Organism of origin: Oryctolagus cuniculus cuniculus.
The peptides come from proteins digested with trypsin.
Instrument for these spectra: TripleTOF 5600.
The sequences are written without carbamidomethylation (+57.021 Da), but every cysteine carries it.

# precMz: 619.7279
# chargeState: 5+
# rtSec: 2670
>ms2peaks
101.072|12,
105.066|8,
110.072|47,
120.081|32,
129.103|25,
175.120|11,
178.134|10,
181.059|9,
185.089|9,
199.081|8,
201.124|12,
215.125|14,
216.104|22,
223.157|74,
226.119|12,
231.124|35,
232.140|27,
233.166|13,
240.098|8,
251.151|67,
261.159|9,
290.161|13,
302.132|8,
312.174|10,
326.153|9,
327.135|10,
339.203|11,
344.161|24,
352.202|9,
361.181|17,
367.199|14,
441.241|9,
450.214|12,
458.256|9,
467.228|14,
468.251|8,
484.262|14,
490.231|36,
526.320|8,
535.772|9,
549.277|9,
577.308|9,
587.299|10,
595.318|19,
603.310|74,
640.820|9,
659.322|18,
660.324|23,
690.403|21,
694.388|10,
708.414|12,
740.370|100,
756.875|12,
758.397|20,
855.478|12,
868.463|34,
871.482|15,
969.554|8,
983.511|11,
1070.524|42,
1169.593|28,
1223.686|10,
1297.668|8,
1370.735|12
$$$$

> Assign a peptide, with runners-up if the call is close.
HITDKIFLTTAEVISQQVSDKHLEEGR - firm, 99%

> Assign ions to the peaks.
  175.120 y1
  232.140 y2
  361.181 y3
  490.231 y4
  603.310 y5
  740.370 y6
  868.463 y7
  290.161 y7^3+
  1070.524 y9
  535.772 y9^2+
  1169.593 y10
  1297.668 y11
  756.875 y13^2+
  251.151 b2
  352.202 b3
  467.228 b4
  595.318 b5
  708.414 b6
  855.478 b7
  1370.735 b12
  344.161 y3-NH3
  640.820 y11-NH3^2+
  577.308 b5-H2O
  690.403 b6-H2O
  1223.686 b11-H2O
  223.157 a2
  201.124 int IS
  233.166 int IF-CO
  261.159 int IF
  101.072 immonium Q
  110.072 immonium H
  120.081 immonium F